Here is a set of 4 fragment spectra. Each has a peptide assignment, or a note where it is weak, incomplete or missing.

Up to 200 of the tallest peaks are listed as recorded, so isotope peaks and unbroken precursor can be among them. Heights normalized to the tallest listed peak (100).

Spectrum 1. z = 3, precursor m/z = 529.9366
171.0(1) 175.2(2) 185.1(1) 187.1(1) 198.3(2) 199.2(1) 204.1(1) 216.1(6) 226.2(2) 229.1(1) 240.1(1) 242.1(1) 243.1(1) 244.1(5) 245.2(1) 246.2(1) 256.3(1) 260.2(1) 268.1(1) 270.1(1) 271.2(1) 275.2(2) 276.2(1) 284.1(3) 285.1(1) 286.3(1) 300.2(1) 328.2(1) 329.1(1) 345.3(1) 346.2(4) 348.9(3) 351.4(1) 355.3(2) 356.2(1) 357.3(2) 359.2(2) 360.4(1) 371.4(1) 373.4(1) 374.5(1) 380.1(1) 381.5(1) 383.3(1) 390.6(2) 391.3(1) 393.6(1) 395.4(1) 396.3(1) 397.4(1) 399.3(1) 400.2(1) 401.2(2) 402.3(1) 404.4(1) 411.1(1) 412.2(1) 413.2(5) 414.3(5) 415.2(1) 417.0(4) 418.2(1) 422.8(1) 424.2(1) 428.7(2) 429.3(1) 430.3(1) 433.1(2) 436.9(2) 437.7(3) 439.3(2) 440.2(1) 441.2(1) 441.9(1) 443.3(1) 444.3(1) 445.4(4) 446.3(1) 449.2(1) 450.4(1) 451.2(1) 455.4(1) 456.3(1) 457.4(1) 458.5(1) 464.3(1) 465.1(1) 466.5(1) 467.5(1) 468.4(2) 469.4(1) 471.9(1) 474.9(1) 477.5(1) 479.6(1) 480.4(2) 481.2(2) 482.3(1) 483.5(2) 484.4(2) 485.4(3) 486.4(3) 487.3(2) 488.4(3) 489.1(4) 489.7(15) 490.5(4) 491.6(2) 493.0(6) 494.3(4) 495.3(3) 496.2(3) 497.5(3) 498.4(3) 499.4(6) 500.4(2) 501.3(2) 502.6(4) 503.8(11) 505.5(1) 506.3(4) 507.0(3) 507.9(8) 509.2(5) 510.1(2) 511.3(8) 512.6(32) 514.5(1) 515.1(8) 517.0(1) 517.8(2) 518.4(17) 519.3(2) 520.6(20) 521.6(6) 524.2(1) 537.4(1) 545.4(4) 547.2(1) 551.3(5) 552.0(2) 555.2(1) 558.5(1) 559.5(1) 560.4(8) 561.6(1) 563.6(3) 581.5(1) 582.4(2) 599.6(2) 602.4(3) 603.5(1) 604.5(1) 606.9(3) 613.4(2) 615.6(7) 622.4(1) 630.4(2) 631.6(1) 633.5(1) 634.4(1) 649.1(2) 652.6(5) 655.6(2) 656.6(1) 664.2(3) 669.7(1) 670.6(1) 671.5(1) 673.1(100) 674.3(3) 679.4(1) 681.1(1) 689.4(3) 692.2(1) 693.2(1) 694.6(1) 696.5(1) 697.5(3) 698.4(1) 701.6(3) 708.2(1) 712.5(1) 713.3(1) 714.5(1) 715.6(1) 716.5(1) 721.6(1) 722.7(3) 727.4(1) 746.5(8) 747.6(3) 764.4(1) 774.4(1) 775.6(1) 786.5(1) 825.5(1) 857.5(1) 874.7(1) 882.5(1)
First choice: (+57.02)-QVKSVDQGEDVAAGK 0.40
Labelled peaks:
y4	346.2
y5	445.4
y5 M+1	446.3
y6	560.4
y6 M+1	561.6
y7	689.4
y8	746.5
y8 M+1	747.6

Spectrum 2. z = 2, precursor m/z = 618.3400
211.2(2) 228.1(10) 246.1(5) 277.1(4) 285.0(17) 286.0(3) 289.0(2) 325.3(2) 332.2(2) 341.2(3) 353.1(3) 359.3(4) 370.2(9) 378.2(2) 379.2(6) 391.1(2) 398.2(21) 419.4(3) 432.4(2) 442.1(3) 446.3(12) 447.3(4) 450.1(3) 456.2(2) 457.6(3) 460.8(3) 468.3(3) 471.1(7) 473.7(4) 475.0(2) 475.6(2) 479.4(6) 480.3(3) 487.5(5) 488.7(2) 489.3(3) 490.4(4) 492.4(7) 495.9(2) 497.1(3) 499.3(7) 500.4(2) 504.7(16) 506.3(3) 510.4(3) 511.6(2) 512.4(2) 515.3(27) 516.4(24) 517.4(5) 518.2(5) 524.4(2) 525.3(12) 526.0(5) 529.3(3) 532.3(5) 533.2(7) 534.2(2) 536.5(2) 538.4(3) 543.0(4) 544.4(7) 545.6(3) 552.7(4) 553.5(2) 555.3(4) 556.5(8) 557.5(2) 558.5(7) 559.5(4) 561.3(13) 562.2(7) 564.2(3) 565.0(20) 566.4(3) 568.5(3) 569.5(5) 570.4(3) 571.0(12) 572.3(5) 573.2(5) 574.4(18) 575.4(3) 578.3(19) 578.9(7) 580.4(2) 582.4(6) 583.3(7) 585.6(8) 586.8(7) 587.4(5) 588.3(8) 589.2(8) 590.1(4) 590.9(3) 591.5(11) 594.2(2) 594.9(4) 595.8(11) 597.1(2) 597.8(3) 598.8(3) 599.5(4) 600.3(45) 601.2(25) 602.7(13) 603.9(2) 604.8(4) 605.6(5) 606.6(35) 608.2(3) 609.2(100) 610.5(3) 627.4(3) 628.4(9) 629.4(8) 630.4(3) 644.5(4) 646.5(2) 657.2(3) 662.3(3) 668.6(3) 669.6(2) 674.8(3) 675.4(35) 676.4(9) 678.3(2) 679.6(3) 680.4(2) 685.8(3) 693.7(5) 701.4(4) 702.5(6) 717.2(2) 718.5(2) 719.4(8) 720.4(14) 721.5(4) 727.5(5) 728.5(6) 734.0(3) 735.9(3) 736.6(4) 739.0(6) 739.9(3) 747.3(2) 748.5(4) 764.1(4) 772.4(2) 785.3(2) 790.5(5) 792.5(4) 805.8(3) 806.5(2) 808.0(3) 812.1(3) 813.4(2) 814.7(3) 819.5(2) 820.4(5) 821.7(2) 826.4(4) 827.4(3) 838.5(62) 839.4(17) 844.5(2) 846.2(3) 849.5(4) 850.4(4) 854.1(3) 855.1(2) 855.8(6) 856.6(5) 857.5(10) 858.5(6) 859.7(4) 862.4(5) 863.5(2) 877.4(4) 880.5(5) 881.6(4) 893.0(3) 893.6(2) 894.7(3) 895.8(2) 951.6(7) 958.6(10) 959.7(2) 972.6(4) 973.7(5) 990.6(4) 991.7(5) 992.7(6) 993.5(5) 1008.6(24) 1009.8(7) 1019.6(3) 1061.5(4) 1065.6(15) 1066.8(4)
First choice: (+57.02)-LGGLYTQSLAR 0.85
Modified residues: carbamidomethylation on the N-terminus; Protein: Inactive tyrosine-protein kinase PRAG1 (Prag1, Q571I4); Residues the ladder does not order: L9-R11
Labelled peaks:
b3	285.0
y3	359.3
b4	398.2
y4	446.3
y4 M+1	447.3
b5	561.3
y5	574.4
y5 M+1	575.4
p-H2O^2+	609.2
b6	662.3
y6	675.4
y6 M+1	676.4
b7-H2O	772.4
b7	790.5
y7	838.5
y7 M+1	839.4
y8	951.6
y9	1008.6
y9 M+1	1009.8
y10	1065.6

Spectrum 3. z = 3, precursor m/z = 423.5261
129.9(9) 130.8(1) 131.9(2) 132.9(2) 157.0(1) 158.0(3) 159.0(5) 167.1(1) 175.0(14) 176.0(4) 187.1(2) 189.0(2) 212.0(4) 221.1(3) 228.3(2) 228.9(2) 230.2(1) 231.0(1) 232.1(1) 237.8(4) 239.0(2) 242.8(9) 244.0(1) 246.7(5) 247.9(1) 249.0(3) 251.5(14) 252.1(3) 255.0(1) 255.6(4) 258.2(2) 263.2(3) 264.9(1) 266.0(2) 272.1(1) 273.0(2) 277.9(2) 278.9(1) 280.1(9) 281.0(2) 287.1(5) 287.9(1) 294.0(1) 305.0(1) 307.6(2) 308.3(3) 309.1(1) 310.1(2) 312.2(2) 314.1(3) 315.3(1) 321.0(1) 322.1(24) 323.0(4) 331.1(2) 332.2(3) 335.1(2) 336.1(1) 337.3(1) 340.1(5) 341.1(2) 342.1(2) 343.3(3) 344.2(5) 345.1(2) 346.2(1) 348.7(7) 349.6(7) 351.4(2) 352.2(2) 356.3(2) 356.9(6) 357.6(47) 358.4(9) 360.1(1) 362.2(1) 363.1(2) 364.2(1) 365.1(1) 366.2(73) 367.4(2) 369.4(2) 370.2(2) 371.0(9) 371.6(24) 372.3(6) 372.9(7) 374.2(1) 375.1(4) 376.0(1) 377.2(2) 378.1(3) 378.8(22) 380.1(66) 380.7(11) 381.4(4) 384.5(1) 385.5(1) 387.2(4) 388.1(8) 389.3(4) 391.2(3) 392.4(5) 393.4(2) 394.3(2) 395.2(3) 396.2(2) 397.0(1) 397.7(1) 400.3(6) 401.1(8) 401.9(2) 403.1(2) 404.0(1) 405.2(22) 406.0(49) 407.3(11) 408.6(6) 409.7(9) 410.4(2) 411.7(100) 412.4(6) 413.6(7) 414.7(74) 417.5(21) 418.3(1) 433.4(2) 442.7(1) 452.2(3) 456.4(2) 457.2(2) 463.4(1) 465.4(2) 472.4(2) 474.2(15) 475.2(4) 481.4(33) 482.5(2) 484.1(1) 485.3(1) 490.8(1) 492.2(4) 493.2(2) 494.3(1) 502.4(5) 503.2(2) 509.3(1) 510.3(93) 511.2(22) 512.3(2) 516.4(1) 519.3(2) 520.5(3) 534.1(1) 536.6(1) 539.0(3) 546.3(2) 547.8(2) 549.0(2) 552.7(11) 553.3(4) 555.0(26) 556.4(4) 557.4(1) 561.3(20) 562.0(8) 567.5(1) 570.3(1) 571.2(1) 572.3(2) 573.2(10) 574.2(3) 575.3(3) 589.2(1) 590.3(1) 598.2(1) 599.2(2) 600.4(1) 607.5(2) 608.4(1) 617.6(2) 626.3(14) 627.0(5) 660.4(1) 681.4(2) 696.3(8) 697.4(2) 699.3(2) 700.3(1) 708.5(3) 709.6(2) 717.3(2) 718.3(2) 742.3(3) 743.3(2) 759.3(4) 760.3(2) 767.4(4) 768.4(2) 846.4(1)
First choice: C(+57.02)FH(+57.02)AWSTFR 0.90
Modified residues: carbamidomethylation on C1 and carbamidomethylation on H3; Protein: Protein flightless-1 homolog (Flii, Q9JJ28); Residues the ladder does not order: S6-T7
Labelled peaks:
Imm-W	159.0
y1	175.0
b3^2+	251.5
a2	280.1
y2	322.1
b5-H2O^2+	371.0
b5^2+	380.1
y3-H2O	405.2
b6-H2O^2+	414.7
p-H2O^3+	417.5
b7^2+ or a3	474.2
y7^2+	481.4
y4	510.3
y4 M+1	511.2
y8^2+	555.0
b4	573.2
b4 M+1	574.2
y5	696.3
y5 M+1	697.4
b5	759.3
b5 M+1	760.3
y6	767.4
y6 M+1	768.4

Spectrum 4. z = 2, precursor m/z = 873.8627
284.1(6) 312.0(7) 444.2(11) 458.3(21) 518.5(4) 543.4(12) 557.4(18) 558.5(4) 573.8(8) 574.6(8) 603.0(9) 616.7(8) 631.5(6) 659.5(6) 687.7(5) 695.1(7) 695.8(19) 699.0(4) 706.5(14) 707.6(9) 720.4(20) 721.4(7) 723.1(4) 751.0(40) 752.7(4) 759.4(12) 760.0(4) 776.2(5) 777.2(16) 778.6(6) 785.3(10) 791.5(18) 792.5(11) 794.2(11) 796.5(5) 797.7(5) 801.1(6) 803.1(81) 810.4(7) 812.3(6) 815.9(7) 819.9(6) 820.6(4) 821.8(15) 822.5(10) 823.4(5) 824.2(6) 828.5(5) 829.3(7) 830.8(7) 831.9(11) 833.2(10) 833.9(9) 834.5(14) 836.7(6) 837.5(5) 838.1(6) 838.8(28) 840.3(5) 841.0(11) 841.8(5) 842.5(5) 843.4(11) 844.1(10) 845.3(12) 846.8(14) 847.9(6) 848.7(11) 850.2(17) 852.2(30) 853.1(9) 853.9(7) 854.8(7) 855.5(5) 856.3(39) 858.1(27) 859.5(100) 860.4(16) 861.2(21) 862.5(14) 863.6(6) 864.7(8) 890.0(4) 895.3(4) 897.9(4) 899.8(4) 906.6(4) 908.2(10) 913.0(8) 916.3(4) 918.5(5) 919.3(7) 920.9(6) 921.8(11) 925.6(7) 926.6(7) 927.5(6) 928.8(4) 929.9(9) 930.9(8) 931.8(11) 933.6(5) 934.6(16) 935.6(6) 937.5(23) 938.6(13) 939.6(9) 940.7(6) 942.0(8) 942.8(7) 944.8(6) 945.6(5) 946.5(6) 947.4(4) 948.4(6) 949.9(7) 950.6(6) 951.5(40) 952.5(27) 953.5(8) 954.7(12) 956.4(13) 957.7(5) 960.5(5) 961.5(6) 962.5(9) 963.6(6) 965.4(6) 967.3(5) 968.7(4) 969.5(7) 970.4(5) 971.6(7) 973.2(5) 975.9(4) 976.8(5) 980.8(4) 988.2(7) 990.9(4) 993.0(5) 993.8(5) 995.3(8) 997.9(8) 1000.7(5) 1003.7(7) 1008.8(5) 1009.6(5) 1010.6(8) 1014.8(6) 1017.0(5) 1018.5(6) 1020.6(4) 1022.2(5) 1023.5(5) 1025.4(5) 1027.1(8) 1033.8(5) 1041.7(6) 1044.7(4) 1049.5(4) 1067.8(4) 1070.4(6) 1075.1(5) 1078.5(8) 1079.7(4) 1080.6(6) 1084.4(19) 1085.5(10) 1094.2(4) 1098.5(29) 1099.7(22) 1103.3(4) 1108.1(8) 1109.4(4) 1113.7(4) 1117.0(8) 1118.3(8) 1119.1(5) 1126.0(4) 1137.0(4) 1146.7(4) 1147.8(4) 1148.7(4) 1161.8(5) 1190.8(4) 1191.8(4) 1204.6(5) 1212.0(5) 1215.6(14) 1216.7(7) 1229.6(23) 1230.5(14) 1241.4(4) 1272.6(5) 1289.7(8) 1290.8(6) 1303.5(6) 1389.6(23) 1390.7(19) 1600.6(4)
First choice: AASQC(+57.02)MFC(+57.02)AYVC(+71.04)HK 0.70
Labelled peaks:
y3	458.3
y4	557.4
y4 M+1	558.5
y5	720.4
y5 M+1	721.4
y11^2+	759.4
y6	791.5
y6 M+1	792.5
y12^2+	803.1
y7	951.5
y7 M+1	952.5
b8	956.4
y8	1098.5
y8 M+1	1099.7
y9	1229.6
y9 M+1	1230.5
b11-NH3	1272.6
b11	1289.7
b11 M+1	1290.8
y10	1389.6
y10 M+1	1390.7
b13	1600.6

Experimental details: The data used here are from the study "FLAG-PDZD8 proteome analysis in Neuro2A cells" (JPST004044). The sample analysed here came from Mus musculus. The digest was prepared with trypsin. Instrument used: LTQ Orbitrap. MS2 resolution: low (0.5 m/z tolerance).